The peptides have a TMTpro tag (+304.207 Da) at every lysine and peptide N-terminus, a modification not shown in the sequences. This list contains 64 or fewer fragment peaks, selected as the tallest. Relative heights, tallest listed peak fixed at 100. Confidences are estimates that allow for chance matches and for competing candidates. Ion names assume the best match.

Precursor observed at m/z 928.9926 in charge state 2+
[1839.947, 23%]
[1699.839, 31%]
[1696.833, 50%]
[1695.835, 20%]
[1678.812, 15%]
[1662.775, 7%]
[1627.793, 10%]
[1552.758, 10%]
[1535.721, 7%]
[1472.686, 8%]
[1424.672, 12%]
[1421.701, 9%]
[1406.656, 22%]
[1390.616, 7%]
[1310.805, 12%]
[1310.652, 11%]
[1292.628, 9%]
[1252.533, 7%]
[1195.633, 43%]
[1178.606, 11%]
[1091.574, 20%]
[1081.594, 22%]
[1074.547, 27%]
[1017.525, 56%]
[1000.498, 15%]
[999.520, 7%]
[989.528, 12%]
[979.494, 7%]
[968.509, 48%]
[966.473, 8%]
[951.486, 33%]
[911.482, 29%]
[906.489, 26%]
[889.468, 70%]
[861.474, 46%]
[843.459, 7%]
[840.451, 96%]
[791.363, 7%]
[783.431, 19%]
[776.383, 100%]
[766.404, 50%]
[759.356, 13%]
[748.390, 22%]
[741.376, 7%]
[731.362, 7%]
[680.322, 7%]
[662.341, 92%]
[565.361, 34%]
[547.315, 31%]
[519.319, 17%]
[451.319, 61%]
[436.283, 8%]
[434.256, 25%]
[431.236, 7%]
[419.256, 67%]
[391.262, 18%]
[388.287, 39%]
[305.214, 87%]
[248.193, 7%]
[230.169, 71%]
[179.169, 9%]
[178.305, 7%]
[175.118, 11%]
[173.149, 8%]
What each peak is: 451.319: y1; 565.361: y2; 783.431: y3; 840.451: y4; 968.509: y5; 1081.594: y6; 1195.633: y7; 1310.652: y8; 419.256: b1; 547.315: b2; 662.341: b3; 776.383: b4; 889.468: b5; 1017.525: b6; 1074.547: b7; 1406.656: b9; 766.404: y3-NH3; 951.486: y5-NH3; 1178.606: y7-NH3; 1421.701: y9-NH3; 759.356: b4-NH3; 999.520: b6-H2O; 1000.498: b6-NH3; 391.262: a1; 519.319: a2; 748.390: a4; 861.474: a5; 989.528: a6; 305.214: intact tag
Leading candidate: NQDNLQGW[Dioxidation]NK
Estimated probability: 90%
Modified residues: dioxidation on W8
Elemental formula: C67[13C]14H127N19[15N]4O26
Precursor error: +1.8 ppm
Cleavages seen: 9 of 9
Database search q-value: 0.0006
Protein: UMP-CMP kinase (Cmpk1, Q9DBP5)
Protein's organism: Mus musculus
Precursor neutral mass: 1855.971 Da

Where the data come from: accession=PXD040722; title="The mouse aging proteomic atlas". Organism of origin: Mus musculus. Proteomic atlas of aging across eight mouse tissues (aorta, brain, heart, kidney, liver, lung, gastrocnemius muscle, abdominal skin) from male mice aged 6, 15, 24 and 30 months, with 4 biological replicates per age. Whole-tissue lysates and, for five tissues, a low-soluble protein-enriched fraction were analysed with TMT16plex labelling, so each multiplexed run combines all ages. Sample conditions: strain: C57BL/6J; genotype: wild type; mixed in run: ages 6, 15, 24 and 30 months. The enzyme used for digestion was trypsin. Data were collected on Orbitrap Fusion Lumos.